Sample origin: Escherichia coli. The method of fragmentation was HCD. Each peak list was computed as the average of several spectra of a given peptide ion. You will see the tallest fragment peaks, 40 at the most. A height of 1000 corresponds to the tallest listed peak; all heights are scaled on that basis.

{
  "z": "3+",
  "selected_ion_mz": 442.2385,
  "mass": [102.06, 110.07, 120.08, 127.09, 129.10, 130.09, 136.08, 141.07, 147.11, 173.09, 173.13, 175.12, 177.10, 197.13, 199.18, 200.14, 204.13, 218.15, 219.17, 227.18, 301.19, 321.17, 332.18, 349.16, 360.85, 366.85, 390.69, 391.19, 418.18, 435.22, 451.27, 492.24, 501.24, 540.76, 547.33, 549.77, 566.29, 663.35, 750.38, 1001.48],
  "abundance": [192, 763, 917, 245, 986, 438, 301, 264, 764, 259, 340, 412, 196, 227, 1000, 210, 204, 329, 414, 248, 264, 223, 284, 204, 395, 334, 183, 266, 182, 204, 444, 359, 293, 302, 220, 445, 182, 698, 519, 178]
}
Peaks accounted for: 175.12: y1, 451.27: y3, 566.29: y4, 663.35: y5, 332.18: y5^2+, 750.38: y6, 1001.48: y9, 501.24: y9^2+, 549.77: y10^2+, 366.85: y10^3+, 227.18: b2, 435.22: y7-H2O^2+, 492.24: y9-H2O^2+, 540.76: y10-H2O^2+, 199.18: a2, 349.16: internal PGGH, 110.07: imm. H, 136.08: imm. Y
Candidates, best first:
1) LLPGGHSPDYLR (secure)
PTMs: none
Explained intensity: 48%
Protein match: Protein/nucleic acid deglycase 2 (yhbO, P45470)
Residues: 70-81
Organism: Escherichia coli
Order not shown by the fragments: G4-H6, Y10-L11